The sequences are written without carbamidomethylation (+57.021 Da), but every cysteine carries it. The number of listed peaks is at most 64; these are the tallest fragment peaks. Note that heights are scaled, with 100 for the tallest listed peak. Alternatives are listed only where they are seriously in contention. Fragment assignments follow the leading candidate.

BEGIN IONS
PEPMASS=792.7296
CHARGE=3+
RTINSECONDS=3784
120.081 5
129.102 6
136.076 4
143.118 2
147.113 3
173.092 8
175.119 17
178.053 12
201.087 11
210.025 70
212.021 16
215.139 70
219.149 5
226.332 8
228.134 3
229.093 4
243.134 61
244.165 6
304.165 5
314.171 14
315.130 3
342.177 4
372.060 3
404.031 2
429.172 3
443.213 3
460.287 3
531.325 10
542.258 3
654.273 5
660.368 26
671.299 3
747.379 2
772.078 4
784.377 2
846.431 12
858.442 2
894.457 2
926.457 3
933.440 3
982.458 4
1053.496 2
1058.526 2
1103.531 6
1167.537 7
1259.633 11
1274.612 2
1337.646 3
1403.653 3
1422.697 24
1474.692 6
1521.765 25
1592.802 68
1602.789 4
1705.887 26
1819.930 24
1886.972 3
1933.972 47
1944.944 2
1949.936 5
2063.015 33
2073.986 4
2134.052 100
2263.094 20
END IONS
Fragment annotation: 175.119 y1 +R, 460.287 y4 +TLA, 531.325 y5 +A, 660.368 y6 +E, 846.431 y8 +AD, 1103.531 y10 +QE, 1259.633 y11 +R, 1422.697 y12 +Y, 1521.765 y13 +V, 1592.802 y14 +A, 1705.887 y15 +L, 1819.930 y16 +N, 1933.972 y17 +N, 2063.015 y18 +E, 2134.052 y19 +A, 2263.094 y20 +E, 243.134 b2 +LE, 314.171 b3 +A, 443.213 b4 +E, 671.299 b6 +NN, 784.377 b7 +L, 1058.526 y19-H2O++, 654.273 b6-NH3, 215.139 a2, 173.092 int. AT, 201.087 int. EA, 228.134 int. NL, 229.093 int. NN, 315.130 int. AEN, 342.177 int. NNL, 429.172 int. AENN, 136.076 immonium Y
Candidate: LEAENNLAVYRQEADEATLAR (very high, 99%)
Mods: none
Elemental formula: C100H162N30O37
Theoretical neutral mass: 2375.1717 Da
Precursor error: -2.0 ppm
Matched intensity: 76%
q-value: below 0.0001
From protein: Glial fibrillary acidic protein (Gfap, P47819)
Observed mass: 2375.167 Da
Order not shown by the fragments: Q12-E13, A14-D15, T18-A20

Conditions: Taxon: Rattus norvegicus. Recorded for this sample: strain: Brown Norway; material: visual cortex. Proteins were subjected to digestion with trypsin. The peptides were measured on Orbitrap Exploris 480.